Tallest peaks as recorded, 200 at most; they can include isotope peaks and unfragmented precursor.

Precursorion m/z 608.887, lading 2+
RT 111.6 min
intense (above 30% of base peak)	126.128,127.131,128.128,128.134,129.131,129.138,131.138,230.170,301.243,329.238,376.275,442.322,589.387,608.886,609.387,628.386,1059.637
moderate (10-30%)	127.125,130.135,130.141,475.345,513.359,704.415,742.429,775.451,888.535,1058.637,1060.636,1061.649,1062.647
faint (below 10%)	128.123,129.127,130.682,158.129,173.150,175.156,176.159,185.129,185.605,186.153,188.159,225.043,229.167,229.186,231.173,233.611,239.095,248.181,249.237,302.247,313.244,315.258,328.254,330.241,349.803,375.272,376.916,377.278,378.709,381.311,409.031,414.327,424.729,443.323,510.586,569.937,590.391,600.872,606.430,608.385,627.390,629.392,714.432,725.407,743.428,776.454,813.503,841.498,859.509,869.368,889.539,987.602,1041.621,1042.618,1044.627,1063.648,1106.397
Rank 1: [TMT6plex]-VIADNVK[TMT6plex] - confident, 99%
Modified residues: a TMT 6/10/11-plex tag on the N-terminus and a TMT 6/10/11-plex tag on K7; Explained intensity: 84%; Bond coverage: 6 of 6; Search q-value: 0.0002; From protein: Triosephosphate isomerase (TPI1, P60174); Protein positions: 150-156; Protein's organism: Homo sapiens; Order not fixed by the main ion series: none
Fragment assignments:
376.275,y(1) +K[TMT6plex]
475.345,y(2) +V
589.387,y(3) +N
704.415,y(4) +D
775.451,y(5) +A
888.535,y(6) +I
329.238,b(1) +[TMT6plex]-V
442.322,b(2) +I
513.359,b(3) +A
628.386,b(4) +D
742.429,b(5) +N
841.498,b(6) +V
725.407,b(5)-NH3
301.243,a(1)
414.327,a(2)
714.432,a(5)
813.503,a(6)
608.886,precursor++
185.129,int(IA)
230.170,whole tag
126.128,reporter ion
127.125,reporter ion
127.131,reporter ion
128.123,reporter ion
128.128,reporter ion
128.134,reporter ion
129.127,reporter ion
129.131,reporter ion
129.138,reporter ion
130.135,reporter ion
130.141,reporter ion
131.138,reporter ion
231.173,whole tag iso1
302.247,a(1) iso1
330.241,b(1) iso1
377.278,y(1) iso1
443.323,b(2) iso1
590.391,y(3) iso1
609.387,precursor++ iso1
629.392,b(4) iso1
743.428,b(5) iso1
776.454,y(5) iso1
889.539,y(6) iso1

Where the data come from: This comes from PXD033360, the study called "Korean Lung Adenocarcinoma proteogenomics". Material from Homo sapiens was analysed. Proteolysis was carried out with trypsin. Fragmentation by HCD; spectra measured on Q Exactive.